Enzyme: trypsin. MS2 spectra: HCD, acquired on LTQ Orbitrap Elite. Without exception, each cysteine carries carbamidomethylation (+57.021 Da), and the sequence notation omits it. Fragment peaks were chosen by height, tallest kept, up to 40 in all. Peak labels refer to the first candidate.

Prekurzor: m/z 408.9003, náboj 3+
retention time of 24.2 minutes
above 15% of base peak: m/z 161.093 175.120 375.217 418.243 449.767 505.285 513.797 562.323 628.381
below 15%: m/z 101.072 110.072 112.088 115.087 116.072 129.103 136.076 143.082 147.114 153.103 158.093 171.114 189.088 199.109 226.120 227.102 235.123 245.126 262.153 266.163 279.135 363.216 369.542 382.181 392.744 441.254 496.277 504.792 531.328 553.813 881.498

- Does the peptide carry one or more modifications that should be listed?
  No, there is none to report.

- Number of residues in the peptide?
  A total of 11 residues.

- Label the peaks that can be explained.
  y1 +R (175.120), y2 +S (262.153), y4 +GV (418.243), y5 +L (531.328), y6 +P (628.381), y7²⁺ +R (392.744), y8²⁺ +N (449.767), y9²⁺ +Q (513.797), y10²⁺ +P (562.323), y10³⁺ (375.217), b2 +TP (199.109), y1-NH3 (158.093), y2-NH3 (245.126), y8-NH3 (881.498), y8-NH3²⁺ (441.254), y9-H2O²⁺ (504.792), y9-NH3²⁺ (505.285), y10-NH3²⁺ (553.813), a2 (171.114), int PQ (226.120), imm. Q (101.072), imm. R-NH3 (112.088)

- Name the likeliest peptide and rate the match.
  TPQNRPLGVSR, 99%